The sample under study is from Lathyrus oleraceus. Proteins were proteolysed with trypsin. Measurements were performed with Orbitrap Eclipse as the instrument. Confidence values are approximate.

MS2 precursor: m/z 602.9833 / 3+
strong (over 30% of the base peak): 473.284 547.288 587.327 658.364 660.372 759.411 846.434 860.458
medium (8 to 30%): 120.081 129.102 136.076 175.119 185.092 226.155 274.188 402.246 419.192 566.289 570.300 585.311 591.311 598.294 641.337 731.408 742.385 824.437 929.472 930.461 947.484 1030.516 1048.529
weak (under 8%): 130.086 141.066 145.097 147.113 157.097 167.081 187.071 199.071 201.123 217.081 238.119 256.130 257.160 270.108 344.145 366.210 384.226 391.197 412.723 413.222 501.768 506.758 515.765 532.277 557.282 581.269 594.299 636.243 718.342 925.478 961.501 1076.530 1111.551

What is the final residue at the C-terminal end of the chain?
Arginine (R).

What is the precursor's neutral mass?
Neutral mass: 1805.928 Da; formula: (m/z − 1.00728) × 3.

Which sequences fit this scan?
- KPSAYIADTTTANAQVR (99%)

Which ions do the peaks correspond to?
imm(Y) (136.08), b3++ (157.10), int(PS-H2O) (167.08), y1 (175.12), int(PS) (185.09), int(AD) (187.07), int(DT-H2O) (199.07), int(DT) (217.08), b2 (226.16), int(PSA-H2O) (238.12), int(PSA) (256.13), y2-NH3 (257.16), y2 (274.19), b7++ (366.21), b4 (384.23), y3 (402.25), int(PSAY) (419.19), y4 (473.28), b10-H2O++ (515.77), int(PSAYI) (532.28), b5 (547.29), b11-H2O++ (566.29), y5-NH3 (570.30), y5 (587.33), y6-NH3 (641.34), y6 (658.36), b6 (660.37), b7 (731.41), y7-NH3 (742.39), y7 (759.41), b8 (846.43), y8 (860.46), b9-H2O (929.47), b9-NH3 (930.46), b9 (947.48), y9 (961.50), b10-H2O (1030.52), b10 (1048.53), y10 (1076.53)

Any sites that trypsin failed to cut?
No.

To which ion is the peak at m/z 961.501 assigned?
It is y9 at m/z 961.501: the last 9 residues (TTTANAQVR), charge 1+.

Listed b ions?
b2, b3, b4, b5, b6, b7, b8, b9 and b10.